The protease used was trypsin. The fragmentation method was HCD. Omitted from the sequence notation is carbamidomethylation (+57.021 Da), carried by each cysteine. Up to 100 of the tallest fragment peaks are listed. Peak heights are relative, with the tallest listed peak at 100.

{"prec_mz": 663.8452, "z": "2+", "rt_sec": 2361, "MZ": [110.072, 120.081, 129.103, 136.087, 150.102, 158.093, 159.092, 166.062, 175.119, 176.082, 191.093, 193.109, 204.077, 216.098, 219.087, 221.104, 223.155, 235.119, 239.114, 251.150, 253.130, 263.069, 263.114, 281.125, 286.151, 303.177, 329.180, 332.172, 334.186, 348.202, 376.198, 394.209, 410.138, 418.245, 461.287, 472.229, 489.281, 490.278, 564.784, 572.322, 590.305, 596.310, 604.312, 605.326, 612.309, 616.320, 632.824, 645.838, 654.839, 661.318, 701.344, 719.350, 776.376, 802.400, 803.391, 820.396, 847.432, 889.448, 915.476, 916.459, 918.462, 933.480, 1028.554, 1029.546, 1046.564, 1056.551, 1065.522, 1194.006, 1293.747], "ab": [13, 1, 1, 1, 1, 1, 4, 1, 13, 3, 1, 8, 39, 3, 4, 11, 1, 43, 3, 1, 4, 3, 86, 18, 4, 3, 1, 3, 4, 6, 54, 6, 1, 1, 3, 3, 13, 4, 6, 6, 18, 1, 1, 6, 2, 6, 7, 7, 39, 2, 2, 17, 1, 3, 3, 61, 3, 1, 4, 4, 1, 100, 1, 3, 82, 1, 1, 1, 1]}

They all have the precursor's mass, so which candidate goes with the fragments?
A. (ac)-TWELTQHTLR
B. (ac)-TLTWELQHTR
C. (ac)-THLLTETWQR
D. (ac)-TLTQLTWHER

Choice C ((ac)-THLLTETWQR).

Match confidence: secure, 99%
Fragment ions:
mz,ion
110.072,immonium H
158.093,y1-NH3+
159.092,immonium W
175.119,y1+
223.155,internal-HL-CO
251.150,internal-HL
253.130,a2+
263.114,b2-H2O+
281.125,b2+
286.151,y2-NH3+
303.177,y2+
376.198,b3-H2O+
394.209,b3+
472.229,y3-NH3+
489.281,b4-H2O+
590.305,y4+
654.839,p-H2O++
701.344,y5-H2O+
719.350,y5+
820.396,y6+
915.476,y7-H2O+
916.459,y7-NH3+
933.480,y7+
1028.554,y8-H2O+
1029.546,y8-NH3+
1046.564,y8+